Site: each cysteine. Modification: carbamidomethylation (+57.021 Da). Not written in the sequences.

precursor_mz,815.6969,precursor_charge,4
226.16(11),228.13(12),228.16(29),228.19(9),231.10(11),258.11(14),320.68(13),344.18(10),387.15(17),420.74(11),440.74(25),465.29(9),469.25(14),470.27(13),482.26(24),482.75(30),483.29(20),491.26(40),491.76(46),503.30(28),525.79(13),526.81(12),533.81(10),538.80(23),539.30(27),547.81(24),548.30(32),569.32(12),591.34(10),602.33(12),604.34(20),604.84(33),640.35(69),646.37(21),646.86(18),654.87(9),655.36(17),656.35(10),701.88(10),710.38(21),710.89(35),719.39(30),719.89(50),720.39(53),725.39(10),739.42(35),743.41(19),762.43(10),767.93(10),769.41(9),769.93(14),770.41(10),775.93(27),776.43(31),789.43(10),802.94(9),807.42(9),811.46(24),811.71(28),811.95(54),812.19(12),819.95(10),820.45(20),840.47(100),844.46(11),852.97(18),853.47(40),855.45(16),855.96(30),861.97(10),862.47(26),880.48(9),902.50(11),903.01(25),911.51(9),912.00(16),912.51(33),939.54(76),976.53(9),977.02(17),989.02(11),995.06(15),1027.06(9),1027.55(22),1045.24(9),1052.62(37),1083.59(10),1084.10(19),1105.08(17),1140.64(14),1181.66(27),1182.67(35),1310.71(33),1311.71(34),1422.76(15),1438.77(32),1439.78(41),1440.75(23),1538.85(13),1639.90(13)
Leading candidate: KPASVPYHTLLTELATVQEEIVTVHNTLR (firm)
Formula: C146H239N39O45
Theoretical neutral mass: 3258.7612 Da
Precursor error: -0.8 ppm
From protein: Cysteine rich secretory protein 1 (CRISP1, A0A9R1SSQ2)
Organism: Equus caballus
Measured neutral mass: 3258.758 Da
Residues the ladder does not order: K1-P2, A3-V5, P6-Y7, N26-R29
Ions assigned: 503.30 = y4; 640.35 = y5; 320.68 = y5^2; 739.42 = y6; 840.47 = y7; 420.74 = y7^2; 939.54 = y8; 470.27 = y8^2; 1052.62 = y9; 526.81 = y9^2; 1181.66 = y10; 591.34 = y10^2; 1310.71 = y11; 1438.77 = y12; 719.89 = y12^2; 769.41 = y13^2; 819.95 = y14^2; 855.45 = y15^2; 912.00 = y16^2; 976.53 = y17^2; 1027.06 = y18^2; 1083.59 = y19^2; 226.16 = b2; 483.29 = b5; 743.41 = b7; 880.48 = b8; 440.74 = b8^2; 491.26 = b9^2; 547.81 = b10^2; 604.34 = b11^2; 654.87 = b12^2; 719.39 = b13^2; 775.93 = b14^2; 811.46 = b15^2; 861.97 = b16^2; 911.51 = b17^2; 646.86 = y11-H2O^2; 465.29 = b5-H2O; 725.39 = b7-H2O; 482.26 = b9-H2O^2; 482.75 = b9-NH3^2; 538.80 = b10-H2O^2; 539.30 = b10-NH3^2; 646.37 = b12-NH3^2; 710.38 = b13-H2O^2; 710.89 = b13-NH3^2; 802.94 = b15-NH3^2; 852.97 = b16-H2O^2; 853.47 = b16-NH3^2; 902.50 = b17-H2O^2; 903.01 = b17-NH3^2; 228.13 = VQ internal; 231.10 = TE internal; 258.11 = QE internal; 344.18 = LTE internal; 387.15 = QEE internal; 491.76 = b9^2 M+1; 548.30 = b10^2 M+1; 720.39 = y12^2 M+1; 776.43 = b14^2 M+1; 912.51 = y16^2 M+1; 1084.10 = y19^2 M+1; 1182.67 = y10 M+1; 1311.71 = y11 M+1; 1439.78 = y12 M+1

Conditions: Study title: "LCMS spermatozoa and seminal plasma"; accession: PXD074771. Taxonomy: Equus caballus. Ejaculates separated into seminal plasma and sperm pellet; proteins digested and analysed by Vanquish nanoLC with Orbitrap Exploris 240 in DDA mode; Sequest HT search against horse UniProt proteome, 1% FDR. Sample details: material: seminal plasma. Peptides were generated by digestion with trypsin. The data were collected using HCD fragmentation.